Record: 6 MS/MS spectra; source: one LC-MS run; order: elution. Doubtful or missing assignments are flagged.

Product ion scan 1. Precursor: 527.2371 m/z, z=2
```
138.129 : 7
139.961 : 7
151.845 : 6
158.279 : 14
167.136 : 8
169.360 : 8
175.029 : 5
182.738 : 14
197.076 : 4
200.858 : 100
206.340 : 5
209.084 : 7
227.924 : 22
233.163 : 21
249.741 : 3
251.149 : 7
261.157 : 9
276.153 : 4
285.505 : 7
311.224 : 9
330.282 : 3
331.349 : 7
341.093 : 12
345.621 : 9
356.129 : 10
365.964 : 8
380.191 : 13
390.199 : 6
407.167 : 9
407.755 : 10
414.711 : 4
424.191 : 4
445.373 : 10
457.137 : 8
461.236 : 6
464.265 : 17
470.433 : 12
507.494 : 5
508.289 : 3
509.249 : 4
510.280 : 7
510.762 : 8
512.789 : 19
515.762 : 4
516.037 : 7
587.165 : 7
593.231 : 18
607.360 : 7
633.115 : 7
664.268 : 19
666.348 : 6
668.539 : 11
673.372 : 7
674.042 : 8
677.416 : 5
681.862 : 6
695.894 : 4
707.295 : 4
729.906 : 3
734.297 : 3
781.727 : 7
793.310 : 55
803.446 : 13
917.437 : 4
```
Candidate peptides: {"FLQ[+0.9840]AAN[+0.9840]AC[+58.0055]R": "weak"}
Fragment annotation: 233.163 is a2+; 261.157 is b2+; 390.199 is b3+; 407.167 is y3+; 461.236 is b4+; 593.231 is y5+; 664.268 is y6+; 793.310 is y7+

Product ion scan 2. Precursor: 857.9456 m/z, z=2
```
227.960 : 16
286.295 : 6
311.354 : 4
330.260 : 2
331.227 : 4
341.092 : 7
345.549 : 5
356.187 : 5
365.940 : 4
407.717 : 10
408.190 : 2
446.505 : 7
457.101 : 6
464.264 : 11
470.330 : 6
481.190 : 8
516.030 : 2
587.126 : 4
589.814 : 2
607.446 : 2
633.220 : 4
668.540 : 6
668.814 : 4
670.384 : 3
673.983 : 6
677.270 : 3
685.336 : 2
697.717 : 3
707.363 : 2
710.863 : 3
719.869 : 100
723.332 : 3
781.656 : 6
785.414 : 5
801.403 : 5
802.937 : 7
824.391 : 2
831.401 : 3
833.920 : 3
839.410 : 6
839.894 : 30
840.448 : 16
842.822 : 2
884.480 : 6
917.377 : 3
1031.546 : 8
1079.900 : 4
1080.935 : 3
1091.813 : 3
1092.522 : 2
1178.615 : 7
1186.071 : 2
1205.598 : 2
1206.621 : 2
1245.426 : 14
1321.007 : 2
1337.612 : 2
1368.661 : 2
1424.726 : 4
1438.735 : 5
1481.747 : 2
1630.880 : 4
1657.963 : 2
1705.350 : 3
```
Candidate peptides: {"IYPYFFVDSHVISK": "very strong"}
Bond coverage: 9 of 13 | Specificity: one end was not made by the enzyme
Fragment annotation: 408.190 is internal-PYF; 589.814 is y10++; 670.384 is y6+; 710.863 is y12-H2O++; 719.869 is y12++; 785.414 is y7+; 801.403 is y13++; 831.401 is b6+; 884.480 is y8+; 1031.546 is y9+; 1178.615 is y10+; 1368.661 is b11+; 1438.735 is y12+; 1481.747 is b12+

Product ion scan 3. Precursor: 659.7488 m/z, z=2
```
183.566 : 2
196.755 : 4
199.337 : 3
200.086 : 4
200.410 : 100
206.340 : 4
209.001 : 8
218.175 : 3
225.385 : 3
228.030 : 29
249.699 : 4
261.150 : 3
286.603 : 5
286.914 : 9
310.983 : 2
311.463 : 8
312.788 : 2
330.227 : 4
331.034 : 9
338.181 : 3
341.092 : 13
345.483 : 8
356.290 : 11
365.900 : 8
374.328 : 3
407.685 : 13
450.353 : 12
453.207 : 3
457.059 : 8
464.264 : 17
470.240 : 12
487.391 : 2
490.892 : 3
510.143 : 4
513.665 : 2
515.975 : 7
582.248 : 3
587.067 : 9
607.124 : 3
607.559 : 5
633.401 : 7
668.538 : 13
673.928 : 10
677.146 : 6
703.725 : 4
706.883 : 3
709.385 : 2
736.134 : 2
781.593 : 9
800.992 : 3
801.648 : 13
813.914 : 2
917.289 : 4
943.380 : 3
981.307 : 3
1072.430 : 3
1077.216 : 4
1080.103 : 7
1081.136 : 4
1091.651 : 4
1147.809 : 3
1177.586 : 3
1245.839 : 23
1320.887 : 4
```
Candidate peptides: {"N[Deamidated]MQ[Deamidated]DM[Oxidation]VEDYR": "weak"}
Fragment annotation: 338.181 is y2+; 453.207 is y3+; 582.248 is y4+; 943.380 is y7+; 981.307 is b8+; 1072.430 is y8+

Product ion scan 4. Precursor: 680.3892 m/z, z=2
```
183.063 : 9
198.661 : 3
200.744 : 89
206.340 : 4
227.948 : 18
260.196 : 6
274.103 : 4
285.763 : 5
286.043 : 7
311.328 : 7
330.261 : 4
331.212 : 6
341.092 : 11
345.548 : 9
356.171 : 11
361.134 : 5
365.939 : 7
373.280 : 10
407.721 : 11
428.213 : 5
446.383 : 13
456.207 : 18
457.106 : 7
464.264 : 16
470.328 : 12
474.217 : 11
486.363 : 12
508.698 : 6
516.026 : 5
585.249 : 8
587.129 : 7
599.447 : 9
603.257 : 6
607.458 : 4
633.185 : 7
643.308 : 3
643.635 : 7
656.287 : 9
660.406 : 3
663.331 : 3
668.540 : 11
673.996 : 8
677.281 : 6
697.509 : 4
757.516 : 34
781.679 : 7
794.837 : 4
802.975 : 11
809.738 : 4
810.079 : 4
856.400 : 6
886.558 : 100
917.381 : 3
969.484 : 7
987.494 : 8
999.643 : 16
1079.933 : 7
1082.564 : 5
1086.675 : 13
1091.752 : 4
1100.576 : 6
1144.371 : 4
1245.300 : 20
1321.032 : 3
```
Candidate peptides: {"TGDSIEASILILK": "very strong"}
Bond coverage: 8 of 12 | Specificity: one end was not made by the enzyme
Fragment annotation: 260.196 is y2+; 274.103 is b3+; 361.134 is b4+; 373.280 is y3+; 456.207 is b5-H2O+; 474.217 is b5+; 486.363 is y4+; 585.249 is b6-H2O+; 599.447 is y5+; 603.257 is b6+; 656.287 is b7-H2O+; 757.516 is y7+; 856.400 is b9-H2O+; 886.558 is y8+; 969.484 is b10-H2O+; 987.494 is b10+; 999.643 is y9+; 1082.564 is b11-H2O+; 1086.675 is y10+; 1100.576 is b11+

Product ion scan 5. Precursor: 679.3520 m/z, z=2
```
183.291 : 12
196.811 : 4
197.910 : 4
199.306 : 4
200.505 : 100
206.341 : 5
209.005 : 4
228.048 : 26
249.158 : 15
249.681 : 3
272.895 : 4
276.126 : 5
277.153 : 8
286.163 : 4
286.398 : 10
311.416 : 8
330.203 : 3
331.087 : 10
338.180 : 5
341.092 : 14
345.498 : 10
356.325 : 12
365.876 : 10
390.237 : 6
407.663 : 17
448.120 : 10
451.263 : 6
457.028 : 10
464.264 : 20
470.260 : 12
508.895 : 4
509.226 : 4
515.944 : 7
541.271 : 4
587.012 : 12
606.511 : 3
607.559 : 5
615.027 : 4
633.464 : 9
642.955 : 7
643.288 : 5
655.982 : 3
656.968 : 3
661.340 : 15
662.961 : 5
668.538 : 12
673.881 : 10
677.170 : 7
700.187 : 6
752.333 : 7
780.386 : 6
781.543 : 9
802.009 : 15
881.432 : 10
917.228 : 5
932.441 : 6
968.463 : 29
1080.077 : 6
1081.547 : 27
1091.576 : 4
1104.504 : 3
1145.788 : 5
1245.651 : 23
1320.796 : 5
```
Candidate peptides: {"IYLSTN[Deamidated]DVIYR": "strong"}
Bond coverage: 6 of 10
Fragment annotation: 249.158 is a2+; 277.153 is b2+; 338.180 is y2+; 390.237 is b3+; 451.263 is y3+; 780.386 is y6+; 881.432 is y7+; 968.463 is y8+; 1081.547 is y9+

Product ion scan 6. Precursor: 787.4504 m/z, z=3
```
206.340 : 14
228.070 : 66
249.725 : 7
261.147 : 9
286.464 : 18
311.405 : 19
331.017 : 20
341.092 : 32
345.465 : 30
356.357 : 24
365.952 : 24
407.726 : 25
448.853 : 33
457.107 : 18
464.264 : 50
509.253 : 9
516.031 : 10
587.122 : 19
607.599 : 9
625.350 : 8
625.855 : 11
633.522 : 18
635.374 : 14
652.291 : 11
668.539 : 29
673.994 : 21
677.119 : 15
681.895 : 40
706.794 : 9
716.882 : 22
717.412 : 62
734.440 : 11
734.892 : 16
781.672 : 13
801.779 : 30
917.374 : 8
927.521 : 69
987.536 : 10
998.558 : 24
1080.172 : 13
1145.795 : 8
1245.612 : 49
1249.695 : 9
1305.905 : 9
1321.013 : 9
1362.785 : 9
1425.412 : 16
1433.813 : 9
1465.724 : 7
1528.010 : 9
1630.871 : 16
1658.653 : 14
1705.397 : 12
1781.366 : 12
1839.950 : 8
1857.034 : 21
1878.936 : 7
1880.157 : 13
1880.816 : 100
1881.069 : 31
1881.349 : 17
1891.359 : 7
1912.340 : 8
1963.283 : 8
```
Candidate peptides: {"PIDPLVVTSLDVIAPSDAGIVIR": "weak"}
Fragment annotation: 464.264 is y9++; 635.374 is b6+; 734.440 is b7+; 927.521 is y9+; 998.558 is y10+; 1249.695 is b12+; 1362.785 is b13+; 1433.813 is b14+

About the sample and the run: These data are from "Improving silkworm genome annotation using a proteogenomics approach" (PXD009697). The sample comes from Bombyx mori. The digest was prepared with trypsin. The peptides were measured on LTQ Orbitrap.